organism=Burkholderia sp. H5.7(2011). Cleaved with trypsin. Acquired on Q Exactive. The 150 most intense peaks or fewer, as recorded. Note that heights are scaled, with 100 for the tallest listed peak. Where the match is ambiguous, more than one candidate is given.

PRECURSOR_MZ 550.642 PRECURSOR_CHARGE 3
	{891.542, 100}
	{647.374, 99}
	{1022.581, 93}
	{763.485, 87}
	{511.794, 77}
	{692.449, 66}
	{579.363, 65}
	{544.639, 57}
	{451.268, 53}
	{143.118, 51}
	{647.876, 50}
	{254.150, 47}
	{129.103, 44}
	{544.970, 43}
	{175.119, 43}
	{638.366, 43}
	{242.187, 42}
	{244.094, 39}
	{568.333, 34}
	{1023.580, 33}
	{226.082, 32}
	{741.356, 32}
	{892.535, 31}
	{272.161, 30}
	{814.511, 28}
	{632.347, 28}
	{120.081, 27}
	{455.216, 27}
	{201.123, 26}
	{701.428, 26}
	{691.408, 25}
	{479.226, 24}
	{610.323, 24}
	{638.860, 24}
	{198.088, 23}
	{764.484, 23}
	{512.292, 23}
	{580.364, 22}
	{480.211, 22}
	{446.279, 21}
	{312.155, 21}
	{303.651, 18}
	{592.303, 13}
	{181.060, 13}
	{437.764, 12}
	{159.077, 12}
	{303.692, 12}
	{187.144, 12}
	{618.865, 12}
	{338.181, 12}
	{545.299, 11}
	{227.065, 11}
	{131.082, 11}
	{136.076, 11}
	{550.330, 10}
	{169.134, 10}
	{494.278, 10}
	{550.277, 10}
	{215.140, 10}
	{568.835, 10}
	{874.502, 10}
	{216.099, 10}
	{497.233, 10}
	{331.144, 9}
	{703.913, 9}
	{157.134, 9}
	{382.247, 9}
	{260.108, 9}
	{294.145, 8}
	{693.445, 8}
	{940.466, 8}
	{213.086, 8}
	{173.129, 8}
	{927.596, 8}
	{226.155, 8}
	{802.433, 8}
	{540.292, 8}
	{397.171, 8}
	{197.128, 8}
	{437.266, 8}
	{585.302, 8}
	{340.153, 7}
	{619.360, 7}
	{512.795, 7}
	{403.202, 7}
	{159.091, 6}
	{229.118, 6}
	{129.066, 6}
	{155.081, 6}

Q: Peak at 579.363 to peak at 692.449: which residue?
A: The gap is 113.086, which matches leucine or isoleucine (L/I), residue mass 113.084.

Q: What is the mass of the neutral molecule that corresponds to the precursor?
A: In daltons, 1648.904, from (m/z − 1.00728) × 3.

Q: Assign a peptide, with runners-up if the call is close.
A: QDIGTIMQALKLYR - 99%

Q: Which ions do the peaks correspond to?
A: 131.082 (int. GT-CO) | 136.076 (Y immonium) | 159.077 (int. GT) | 175.119 (y1) | 187.144 (int. TI-CO) | 197.128 (int. TI-H2O) | 201.123 (int. DI-CO) | 215.140 (int. TI) | 216.099 (a2) | 226.082 (b2-H2O) | 227.065 (b2-NH3) | 229.118 (int. DI) | 242.187 (int. LK) | 244.094 (b2) | 254.150 (int. IGT-H2O) | 260.108 (int. MQ) | 272.161 (int. IGT) | 331.144 (int. MQA) | 338.181 (y2) | 340.153 (b3-NH3) | 382.247 (y6++) | 397.171 (b4-NH3) | 403.202 (int. GTIM) | 437.764 (y7-NH3++) | 446.279 (y7++) | 451.268 (y3) | 497.233 (b5-H2O) | 511.794 (y8++) | 512.292 (y8++ isotope) | 512.795 (y8++ 2nd isotope) | 544.639 (prec-H2O+++) | 544.970 (prec-H2O+++ isotope) | 545.299 (prec-H2O+++ 2nd isotope) | 568.333 (y9++) | 568.835 (y9++ isotope) | 579.363 (y4) | 580.364 (y4 isotope) | 610.323 (b6-H2O) | 618.865 (y10++) | 638.366 (y11-H2O++) | 638.860 (y11-NH3++) | 647.374 (y11++) | 647.876 (y11++ isotope) | 692.449 (y5) | 703.913 (y12++) | 741.356 (b7-H2O) | 763.485 (y6) | 764.484 (y6 isotope) | 874.502 (y7-NH3) | 891.542 (y7) | 940.466 (b9-H2O) | 1022.581 (y8) | 1023.580 (y8 isotope)

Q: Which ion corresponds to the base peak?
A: You are looking at y7 at m/z 891.542, which corresponds to the last 7 residues (QALKLYR), charge 1+.

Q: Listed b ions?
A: b2.